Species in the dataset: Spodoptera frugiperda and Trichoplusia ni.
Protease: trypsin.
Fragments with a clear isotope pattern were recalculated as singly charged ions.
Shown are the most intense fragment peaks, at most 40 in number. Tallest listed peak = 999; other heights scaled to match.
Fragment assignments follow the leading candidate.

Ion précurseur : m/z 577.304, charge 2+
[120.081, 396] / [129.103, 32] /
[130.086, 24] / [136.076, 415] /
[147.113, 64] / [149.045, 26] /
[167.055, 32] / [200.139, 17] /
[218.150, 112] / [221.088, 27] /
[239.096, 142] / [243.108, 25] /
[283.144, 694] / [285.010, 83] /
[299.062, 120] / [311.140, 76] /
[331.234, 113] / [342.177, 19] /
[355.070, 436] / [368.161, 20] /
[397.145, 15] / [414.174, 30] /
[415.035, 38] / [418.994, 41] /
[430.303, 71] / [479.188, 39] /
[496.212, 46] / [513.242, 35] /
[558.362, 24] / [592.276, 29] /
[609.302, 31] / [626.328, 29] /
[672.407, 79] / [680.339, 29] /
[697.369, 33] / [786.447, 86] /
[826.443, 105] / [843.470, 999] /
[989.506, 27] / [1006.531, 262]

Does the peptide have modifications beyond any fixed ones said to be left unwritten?
No, there is none to report.

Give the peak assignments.
120.08 -> Imm-F, 129.10 -> y1-H2O, 130.09 -> y1-NH3, 136.08 -> Imm-Y, 147.11 -> y1, 200.14 -> y2-H2O, 218.15 -> y2, 243.11 -> int NQ, 283.14 -> a2, 311.14 -> b2, 331.23 -> y3, 342.18 -> int NQV, 368.16 -> b3, 414.17 -> int GNNQ, 430.30 -> y4, 558.36 -> y5, 672.41 -> y6, 786.45 -> y7, 826.44 -> y8-NH3, 843.47 -> y8, 989.51 -> y9-NH3, 1006.53 -> y9

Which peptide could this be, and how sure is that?
FYGNNQVLAK - 99%

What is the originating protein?
Cation-transporting ATPase (LOC118281616, A0A9R0ET34, Spodoptera frugiperda), residues 342 to 351; the same sequence is also encoded elsewhere (other genes: 2).